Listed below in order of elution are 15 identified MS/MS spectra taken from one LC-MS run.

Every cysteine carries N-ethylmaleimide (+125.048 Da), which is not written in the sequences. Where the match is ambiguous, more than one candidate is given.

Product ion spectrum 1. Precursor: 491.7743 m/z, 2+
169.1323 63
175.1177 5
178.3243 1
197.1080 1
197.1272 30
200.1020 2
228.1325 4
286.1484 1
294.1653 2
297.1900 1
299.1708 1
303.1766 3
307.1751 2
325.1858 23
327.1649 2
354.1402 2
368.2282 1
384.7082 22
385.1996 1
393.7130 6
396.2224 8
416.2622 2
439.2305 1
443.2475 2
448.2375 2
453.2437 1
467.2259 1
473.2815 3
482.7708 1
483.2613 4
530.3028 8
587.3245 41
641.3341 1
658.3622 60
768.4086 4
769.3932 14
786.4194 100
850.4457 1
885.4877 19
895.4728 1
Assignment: PVQAGGGLQR
Probability correct: 90%
Formula: C41H71N15O13 | Calculated mass: 981.5356 Da | Bonds covered: 9 of 9
Fragment matches: 175.12 is y1, 303.18 is y2, 416.26 is y3, 473.28 is y4, 530.30 is y5, 587.32 is y6, 294.17 is y6²⁺, 658.36 is y7, 786.42 is y8, 393.71 is y8²⁺, 885.49 is y9, 443.25 is y9²⁺, 197.13 is b2, 325.19 is b3, 396.22 is b4, 453.24 is b5, 286.15 is y2-NH3, 641.33 is y7-NH3, 769.39 is y8-NH3, 385.20 is y8-NH3²⁺, 307.18 is b3-H2O, 169.13 is a2, 297.19 is a3, 368.23 is a4, 482.77 is prec-H2O²⁺, 483.26 is prec-NH3²⁺, 200.10 is internal QA, 228.13 is internal VQ, 299.17 is internal VQA

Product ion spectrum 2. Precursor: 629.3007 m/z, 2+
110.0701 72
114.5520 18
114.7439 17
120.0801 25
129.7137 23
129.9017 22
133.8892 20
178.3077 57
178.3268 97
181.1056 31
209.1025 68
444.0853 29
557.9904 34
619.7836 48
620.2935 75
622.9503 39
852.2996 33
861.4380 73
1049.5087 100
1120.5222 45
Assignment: HASTTSAPGSWR
Probability correct: 90%
Formula: C53H80N18O18 | Calculated mass: 1256.5898 Da | Bonds covered: 3 of 11 | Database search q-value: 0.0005
Fragment matches: 861.44 is y8, 1049.51 is y10, 1120.52 is y11, 209.10 is b2, 181.11 is a2, 620.29 is prec-H2O²⁺, 110.07 is H immonium

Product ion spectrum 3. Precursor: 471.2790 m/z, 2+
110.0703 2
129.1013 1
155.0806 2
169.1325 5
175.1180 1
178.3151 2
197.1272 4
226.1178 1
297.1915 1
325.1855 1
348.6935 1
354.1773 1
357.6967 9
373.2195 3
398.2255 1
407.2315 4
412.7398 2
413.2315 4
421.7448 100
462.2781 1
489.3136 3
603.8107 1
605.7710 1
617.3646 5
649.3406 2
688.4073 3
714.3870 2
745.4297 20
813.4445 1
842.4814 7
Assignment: VPQGAKVSR
Probability correct: 99%
Formula: C40H72N14O12 | Calculated mass: 940.5454 Da | Bonds covered: 5 of 8 | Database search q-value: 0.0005
Fragment matches: 175.12 is y1, 489.31 is y4, 617.36 is y6, 745.43 is y7, 373.22 is y7²⁺, 842.48 is y8, 421.74 is y8²⁺, 197.13 is b2, 325.19 is b3, 412.74 is y8-H2O²⁺, 413.23 is y8-NH3²⁺, 169.13 is a2, 297.19 is a3, 462.28 is prec-H2O²⁺, 226.12 is internal PQ, 354.18 is internal PQGA

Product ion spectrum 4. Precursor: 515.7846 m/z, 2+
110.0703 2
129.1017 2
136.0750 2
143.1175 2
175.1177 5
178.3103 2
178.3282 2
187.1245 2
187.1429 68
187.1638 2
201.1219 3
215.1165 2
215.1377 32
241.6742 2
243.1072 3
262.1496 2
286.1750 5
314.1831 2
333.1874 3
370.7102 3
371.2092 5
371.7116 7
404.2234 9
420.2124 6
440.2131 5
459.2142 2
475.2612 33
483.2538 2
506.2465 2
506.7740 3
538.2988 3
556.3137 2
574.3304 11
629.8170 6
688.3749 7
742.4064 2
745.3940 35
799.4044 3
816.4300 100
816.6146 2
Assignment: TLAGNVAAASR
Probability correct: 99%
Formula: C42H75N15O15 | Calculated mass: 1029.5567 Da | Bonds covered: 9 of 10 | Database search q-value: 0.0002
Fragment matches: 175.12 is y1, 262.15 is y2, 333.19 is y3, 404.22 is y4, 475.26 is y5, 574.33 is y6, 688.37 is y7, 745.39 is y8, 816.43 is y9, 215.14 is b2, 286.18 is b3, 556.31 is b6, 799.40 is y9-NH3, 440.21 is b5-NH3, 538.30 is b6-H2O, 187.14 is a2, 506.77 is prec-H2O²⁺, 243.11 is internal AGN

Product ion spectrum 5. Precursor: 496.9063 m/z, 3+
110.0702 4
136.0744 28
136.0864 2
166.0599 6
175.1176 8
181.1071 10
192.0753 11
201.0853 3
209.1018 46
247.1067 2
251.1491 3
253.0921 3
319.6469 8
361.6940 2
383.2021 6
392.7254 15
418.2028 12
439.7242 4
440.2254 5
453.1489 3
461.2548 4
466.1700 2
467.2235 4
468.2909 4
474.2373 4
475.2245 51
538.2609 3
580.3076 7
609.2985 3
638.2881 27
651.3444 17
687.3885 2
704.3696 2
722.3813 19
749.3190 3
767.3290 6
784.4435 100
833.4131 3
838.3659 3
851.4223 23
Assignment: LHSELAAEYGGADR
Probability correct: 99%
Formula: C63H97N19O23 | Calculated mass: 1487.7005 Da | Bonds covered: 9 of 13 | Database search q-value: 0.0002
Fragment matches: 175.12 is y1, 418.20 is y4, 475.22 is y5, 638.29 is y6, 319.65 is y6²⁺, 767.33 is y7, 838.37 is y8, 251.15 is b2, 467.22 is b4, 580.31 is b5, 651.34 is b6, 722.38 is b7, 361.69 is b7²⁺, 851.42 is b8, 749.32 is y7-H2O, 704.37 is b7-H2O, 833.41 is b8-H2O, 201.09 is internal AE, 110.07 is H immonium, 136.07 is Y immonium

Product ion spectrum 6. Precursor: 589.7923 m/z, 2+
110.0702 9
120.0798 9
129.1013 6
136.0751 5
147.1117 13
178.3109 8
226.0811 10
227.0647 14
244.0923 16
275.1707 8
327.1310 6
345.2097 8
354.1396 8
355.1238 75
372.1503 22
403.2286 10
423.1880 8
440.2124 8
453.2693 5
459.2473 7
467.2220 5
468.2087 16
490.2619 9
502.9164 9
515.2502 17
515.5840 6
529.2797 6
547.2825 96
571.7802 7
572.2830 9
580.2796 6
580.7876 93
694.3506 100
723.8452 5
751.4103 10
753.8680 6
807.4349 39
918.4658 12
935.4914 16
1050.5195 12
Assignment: QDQLFGSGAGAK
Probability correct: 99%
Formula: C50H79N15O18 | Calculated mass: 1177.5728 Da | Bonds covered: 9 of 11 | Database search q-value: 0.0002
Fragment matches: 147.11 is y1, 275.17 is y3, 403.23 is y5, 490.26 is y6, 547.28 is y7, 694.35 is y8, 807.43 is y9, 935.49 is y10, 1050.52 is y11, 244.09 is b2, 372.15 is b3, 129.10 is y1-H2O, 918.47 is y10-NH3, 459.25 is y10-H2O²⁺, 226.08 is b2-H2O, 227.06 is b2-NH3, 354.14 is b3-H2O, 355.12 is b3-NH3, 467.22 is b4-H2O, 468.21 is b4-NH3, 580.79 is prec-H2O²⁺, 120.08 is F immonium

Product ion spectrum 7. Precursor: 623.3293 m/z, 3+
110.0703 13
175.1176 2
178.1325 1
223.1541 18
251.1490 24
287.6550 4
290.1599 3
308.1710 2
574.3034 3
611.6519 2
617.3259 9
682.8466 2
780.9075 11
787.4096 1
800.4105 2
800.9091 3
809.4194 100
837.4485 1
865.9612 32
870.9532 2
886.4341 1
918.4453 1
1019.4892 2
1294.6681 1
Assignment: HLGPVNTITFVDENRR
Probability correct: 90%
Formula: C81H130N26O25 | Calculated mass: 1866.9700 Da | Bonds covered: 6 of 15 | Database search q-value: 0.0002
Fragment matches: 175.12 is y1, 574.30 is y4, 287.66 is y4²⁺, 682.85 is y11²⁺, 780.91 is y13²⁺, 809.42 is y14²⁺, 865.96 is y15²⁺, 251.15 is b2, 308.17 is b3, 1294.67 is b12, 918.45 is y7-NH3, 1019.49 is y8-NH3, 800.41 is y14-H2O²⁺, 800.91 is y14-NH3²⁺, 290.16 is b3-H2O, 223.15 is a2, 617.33 is prec-H2O³⁺, 110.07 is H immonium

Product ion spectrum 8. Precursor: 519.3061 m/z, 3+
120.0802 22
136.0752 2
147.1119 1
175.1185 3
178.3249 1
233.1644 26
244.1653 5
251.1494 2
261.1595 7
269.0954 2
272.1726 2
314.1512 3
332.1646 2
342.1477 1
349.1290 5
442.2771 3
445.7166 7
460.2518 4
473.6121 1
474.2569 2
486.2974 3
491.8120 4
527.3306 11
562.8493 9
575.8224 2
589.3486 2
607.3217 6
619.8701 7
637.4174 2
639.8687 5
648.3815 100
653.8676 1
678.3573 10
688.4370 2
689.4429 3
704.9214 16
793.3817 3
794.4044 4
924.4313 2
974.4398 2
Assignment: FLGNAAVTQPLLRR
Probability correct: 99%
Formula: C70H118N22O18 | Calculated mass: 1554.8994 Da | Bonds covered: 8 of 13 | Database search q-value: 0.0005
Fragment matches: 175.12 is y1, 442.28 is y7²⁺, 491.81 is y8²⁺, 527.33 is y9²⁺, 562.85 is y10²⁺, 619.87 is y11²⁺, 648.38 is y12²⁺, 704.92 is y13²⁺, 261.16 is b2, 637.42 is y5-NH3, 639.87 is y12-NH3²⁺, 233.16 is a2, 120.08 is F immonium

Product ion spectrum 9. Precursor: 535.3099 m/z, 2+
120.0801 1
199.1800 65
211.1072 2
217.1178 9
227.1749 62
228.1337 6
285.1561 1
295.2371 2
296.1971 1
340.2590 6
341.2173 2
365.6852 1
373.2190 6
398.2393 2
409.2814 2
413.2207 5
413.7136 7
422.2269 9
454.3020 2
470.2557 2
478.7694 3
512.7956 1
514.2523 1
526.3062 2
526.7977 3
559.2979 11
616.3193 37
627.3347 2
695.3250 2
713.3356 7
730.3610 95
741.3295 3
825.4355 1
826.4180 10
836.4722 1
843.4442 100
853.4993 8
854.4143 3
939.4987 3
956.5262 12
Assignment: LLINGWRPT
Probability correct: 99%
Formula: C50H80N14O12 | Calculated mass: 1068.6080 Da | Bonds covered: 7 of 8 | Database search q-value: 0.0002
Fragment matches: 217.12 is y2, 373.22 is y3, 559.30 is y4, 616.32 is y5, 730.36 is y6, 365.69 is y6²⁺, 843.44 is y7, 422.23 is y7²⁺, 956.53 is y8, 478.77 is y8²⁺, 227.17 is b2, 340.26 is b3, 454.30 is b4, 853.50 is b7, 713.34 is y6-NH3, 825.44 is y7-H2O, 826.42 is y7-NH3, 413.22 is y7-H2O²⁺, 413.71 is y7-NH3²⁺, 939.50 is y8-NH3, 470.26 is y8-NH3²⁺, 836.47 is b7-NH3, 199.18 is a2, 526.31 is prec-H2O²⁺, 526.80 is prec-NH3²⁺, 228.13 is internal IN, 285.16 is internal ING, 341.22 is internal LIN, 398.24 is internal LING, 514.25 is internal NGWR

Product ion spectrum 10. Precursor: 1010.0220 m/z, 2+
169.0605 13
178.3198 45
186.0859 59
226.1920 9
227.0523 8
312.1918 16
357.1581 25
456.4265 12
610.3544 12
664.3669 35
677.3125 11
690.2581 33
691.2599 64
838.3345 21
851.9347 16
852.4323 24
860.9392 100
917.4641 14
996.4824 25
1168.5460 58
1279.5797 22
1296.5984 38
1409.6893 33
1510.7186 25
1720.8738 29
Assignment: GQIPLTIQGDGSSTPYGSLK
Probability correct: 90%
Formula: C88H143N23O31 | Calculated mass: 2018.0320 Da | Bonds covered: 9 of 19 | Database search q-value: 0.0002
Fragment matches: 664.37 is y6, 852.43 is y8, 996.48 is y10, 1168.55 is y12, 1296.60 is y13, 1409.69 is y14, 1510.72 is y15, 1720.87 is y17, 860.94 is y17²⁺, 186.09 is b2, 610.35 is b6, 1279.58 is y13-NH3, 851.93 is y17-H2O²⁺, 169.06 is b2-NH3, 312.19 is internal PLT

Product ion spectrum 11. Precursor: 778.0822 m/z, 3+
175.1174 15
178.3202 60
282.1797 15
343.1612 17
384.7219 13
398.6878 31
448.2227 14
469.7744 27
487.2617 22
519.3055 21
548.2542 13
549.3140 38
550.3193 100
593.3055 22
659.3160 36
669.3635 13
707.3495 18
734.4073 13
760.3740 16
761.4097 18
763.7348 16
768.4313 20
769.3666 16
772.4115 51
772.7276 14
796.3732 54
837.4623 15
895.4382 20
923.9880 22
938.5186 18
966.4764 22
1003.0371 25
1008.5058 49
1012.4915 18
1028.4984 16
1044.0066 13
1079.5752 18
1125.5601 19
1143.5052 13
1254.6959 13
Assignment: RGTSVPAVVAVTDLAVHGDGTPGR
Probability correct: 90%
Formula: C99H166N32O33 | Calculated mass: 2331.2295 Da | Bonds covered: 11 of 23 | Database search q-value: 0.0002
Fragment matches: 175.12 is y1, 487.26 is y5, 659.32 is y7, 796.37 is y8, 398.69 is y8²⁺, 895.44 is y9, 448.22 is y9²⁺, 966.48 is y10, 1079.58 is y11, 669.36 is b7, 768.43 is b8, 384.72 is b8²⁺, 469.77 is b10²⁺, 519.31 is b11²⁺, 837.46 is b17²⁺, 772.41 is prec-NH3³⁺

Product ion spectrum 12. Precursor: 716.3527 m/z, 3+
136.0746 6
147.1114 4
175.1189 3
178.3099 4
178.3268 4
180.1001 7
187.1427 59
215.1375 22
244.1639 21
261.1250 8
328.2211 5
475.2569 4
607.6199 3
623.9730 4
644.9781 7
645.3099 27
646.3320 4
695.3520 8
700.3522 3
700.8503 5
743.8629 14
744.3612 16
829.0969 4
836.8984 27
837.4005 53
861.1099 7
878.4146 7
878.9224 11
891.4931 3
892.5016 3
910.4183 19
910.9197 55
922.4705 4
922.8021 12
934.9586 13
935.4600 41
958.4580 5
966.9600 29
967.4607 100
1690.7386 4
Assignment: TIIM[Oxidation]WSLTRDESSFGYPK
Probability correct: 90%
Formula: C97H147N23O30S | Calculated mass: 2146.0405 Da | Bonds covered: 7 of 17 | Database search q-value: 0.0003
Fragment matches: 147.11 is y1, 244.16 is y2, 700.35 is y12²⁺, 743.86 is y13²⁺, 836.90 is y14²⁺, 910.42 is y15²⁺, 966.96 is y16²⁺, 644.98 is y16³⁺, 215.14 is b2, 328.22 is b3, 475.26 is b4, 878.41 is y15-CH4SO²⁺, 934.96 is y16-CH4SO²⁺, 958.46 is y16-NH3²⁺, 187.14 is a2, 136.07 is Y immonium, 700.85 is y12²⁺ 13C, 744.36 is y13²⁺ 13C, 837.40 is y14²⁺ 13C, 878.92 is y15-CH4SO²⁺ 13C

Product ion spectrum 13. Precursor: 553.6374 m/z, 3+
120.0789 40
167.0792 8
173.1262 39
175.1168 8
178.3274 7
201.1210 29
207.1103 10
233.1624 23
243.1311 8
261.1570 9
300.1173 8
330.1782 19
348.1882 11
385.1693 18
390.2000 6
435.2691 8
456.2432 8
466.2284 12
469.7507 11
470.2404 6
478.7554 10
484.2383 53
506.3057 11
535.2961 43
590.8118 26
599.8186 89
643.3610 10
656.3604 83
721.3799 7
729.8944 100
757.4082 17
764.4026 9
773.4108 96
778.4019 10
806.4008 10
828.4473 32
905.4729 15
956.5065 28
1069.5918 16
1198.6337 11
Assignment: LSFLELQANHAFIR
Probability correct: 99%
Formula: C77H119N21O20 | Calculated mass: 1657.8940 Da | Bonds covered: 12 of 13 | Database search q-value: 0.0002
Fragment matches: 175.12 is y1, 435.27 is y3, 506.31 is y4, 643.36 is y5, 757.41 is y6, 828.45 is y7, 956.51 is y8, 478.76 is y8²⁺, 1069.59 is y9, 535.30 is y9²⁺, 1198.63 is y10, 599.82 is y10²⁺, 656.36 is y11²⁺, 729.89 is y12²⁺, 773.41 is y13²⁺, 201.12 is b2, 348.19 is b3, 470.24 is y8-NH3²⁺, 590.81 is y10-H2O²⁺, 721.38 is y12-NH3²⁺, 764.40 is y13-H2O²⁺, 330.18 is b3-H2O, 173.13 is a2, 233.16 is internal FL-CO, 243.13 is internal LE, 261.16 is internal FL, 390.20 is internal FLE, 120.08 is F immonium

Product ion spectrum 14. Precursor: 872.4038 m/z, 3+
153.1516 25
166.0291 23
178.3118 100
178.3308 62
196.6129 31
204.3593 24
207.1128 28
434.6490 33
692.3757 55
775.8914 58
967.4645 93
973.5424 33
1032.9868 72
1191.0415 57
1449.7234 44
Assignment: YATSQMYGYTPSWALNWEYRK
Probability correct: 90%
Formula: C122H167N29O34S | Calculated mass: 2614.1951 Da | Bonds covered: 5 of 20 | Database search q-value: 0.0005
Fragment matches: 1449.72 is y11, 775.89 is y12²⁺, 967.46 is y15²⁺, 1032.99 is y16²⁺, 1191.04 is y19²⁺, 207.11 is a2

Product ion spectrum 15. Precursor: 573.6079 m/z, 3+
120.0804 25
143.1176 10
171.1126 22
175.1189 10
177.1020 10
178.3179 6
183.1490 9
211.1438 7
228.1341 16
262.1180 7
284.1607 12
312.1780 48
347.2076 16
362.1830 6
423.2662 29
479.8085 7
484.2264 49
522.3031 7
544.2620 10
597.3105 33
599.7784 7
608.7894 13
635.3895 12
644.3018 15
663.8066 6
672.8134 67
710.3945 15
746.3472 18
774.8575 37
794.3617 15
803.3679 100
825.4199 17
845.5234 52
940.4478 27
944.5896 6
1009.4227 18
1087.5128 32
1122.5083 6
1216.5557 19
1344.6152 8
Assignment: LGGFGAEFDDLLGDHR
Probability correct: 99%
Formula: C76H111N21O25 | Calculated mass: 1717.8060 Da | Bonds covered: 14 of 15 | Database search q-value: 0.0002
Fragment matches: 175.12 is y1, 312.18 is y2, 484.23 is y4, 597.31 is y5, 710.39 is y6, 825.42 is y7, 940.45 is y8, 1087.51 is y9, 544.26 is y9²⁺, 1216.56 is y10, 644.30 is y11²⁺, 1344.62 is y12, 672.81 is y12²⁺, 746.35 is y13²⁺, 774.86 is y14²⁺, 803.37 is y15²⁺, 171.11 is b2, 228.13 is b3, 1009.42 is b10, 1122.51 is b11, 599.78 is y10-H2O²⁺, 663.81 is y12-H2O²⁺, 794.36 is y15-H2O²⁺, 143.12 is a2, 262.12 is internal GGF, 120.08 is F immonium

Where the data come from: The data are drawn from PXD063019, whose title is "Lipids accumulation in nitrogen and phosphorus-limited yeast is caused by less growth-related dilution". Species in the dataset: Yarrowia lipolytica and Rhodotorula toruloides. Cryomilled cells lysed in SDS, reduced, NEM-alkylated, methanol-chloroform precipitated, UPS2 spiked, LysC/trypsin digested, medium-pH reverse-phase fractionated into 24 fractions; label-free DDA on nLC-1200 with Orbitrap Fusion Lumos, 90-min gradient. Recorded for this sample: strain: IFO0880; material: cells; method: label-free data-dependent acquisition, Orbitrap Fusion Lumos. Enzyme: trypsin. MS/MS fragmentation: HCD.